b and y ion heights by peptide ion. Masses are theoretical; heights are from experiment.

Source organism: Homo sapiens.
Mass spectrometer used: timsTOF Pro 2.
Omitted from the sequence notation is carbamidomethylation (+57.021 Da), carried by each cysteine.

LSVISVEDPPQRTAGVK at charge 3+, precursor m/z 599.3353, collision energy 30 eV
300.192 21 b3+
374.240 18 y4+
413.276 2 b4+
428.754 28 y8++
475.287 18 y5+
477.280 73 y9++
500.308 17 b5+
534.793 23 y10++
599.315 31 y11++
599.376 16 b6+
648.849 28 y12++
692.365 100 y13++
711.883 20 b13++
748.907 22 y14++
798.441 31 y15++
825.446 14 b16++
841.957 17 y16++
843.446 14 b8+
856.500 14 y8+
953.553 21 y9+
1068.580 14 y10+
1197.622 11 y11+

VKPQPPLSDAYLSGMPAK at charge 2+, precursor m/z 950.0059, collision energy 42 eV
453.282 88 b4+
503.265 100 y5+
937.481 46 y9+
1196.631 58 b11+
1446.730 23 y14+
1584.809 30 b15+

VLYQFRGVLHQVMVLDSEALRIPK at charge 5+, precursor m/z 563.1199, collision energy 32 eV
457.277 89 y8++
513.351 53 y4+
626.435 49 y5+
651.350 98 b5+
671.375 25 b11++
686.387 66 y12++
697.472 93 y6+
799.950 100 y14++
826.515 46 y7+
864.473 7 b7+
868.480 34 y15++
913.547 50 y8+
1028.573 30 y9+
1076.625 43 b9+
1141.658 54 y10+
1240.726 46 y11+